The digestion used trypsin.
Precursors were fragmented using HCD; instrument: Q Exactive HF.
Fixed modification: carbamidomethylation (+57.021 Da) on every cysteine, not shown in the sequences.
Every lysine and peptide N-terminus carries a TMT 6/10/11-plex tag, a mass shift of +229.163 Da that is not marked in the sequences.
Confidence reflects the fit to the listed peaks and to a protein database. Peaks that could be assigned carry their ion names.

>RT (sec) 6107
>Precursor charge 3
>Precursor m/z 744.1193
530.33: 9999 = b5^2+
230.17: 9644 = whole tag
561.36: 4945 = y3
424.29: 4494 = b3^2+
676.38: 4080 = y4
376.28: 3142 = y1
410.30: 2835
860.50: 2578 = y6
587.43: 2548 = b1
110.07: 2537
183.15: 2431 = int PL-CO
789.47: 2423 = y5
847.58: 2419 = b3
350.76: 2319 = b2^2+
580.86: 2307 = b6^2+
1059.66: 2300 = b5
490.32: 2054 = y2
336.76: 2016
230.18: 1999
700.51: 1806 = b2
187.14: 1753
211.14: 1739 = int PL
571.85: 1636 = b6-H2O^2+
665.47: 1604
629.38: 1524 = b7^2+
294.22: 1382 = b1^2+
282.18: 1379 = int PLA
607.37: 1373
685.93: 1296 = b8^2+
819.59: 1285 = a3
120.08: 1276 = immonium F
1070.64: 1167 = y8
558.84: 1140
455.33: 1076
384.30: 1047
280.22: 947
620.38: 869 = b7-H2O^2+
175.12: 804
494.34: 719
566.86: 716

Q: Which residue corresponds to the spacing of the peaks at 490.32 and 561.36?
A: gap=71.04; residue=alanine (A); residue mass=71.04

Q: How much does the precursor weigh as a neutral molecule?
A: M = (m/z − 1.00728) × 3 = 2229.336 Da.

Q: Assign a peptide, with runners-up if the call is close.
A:
  KLFPDTPLALDANK (0.99)

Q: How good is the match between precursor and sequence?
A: The error is +0.9 ppm, given a calculated m/z of 744.1187.

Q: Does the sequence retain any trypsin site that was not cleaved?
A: 1; cleavage was missed after K1.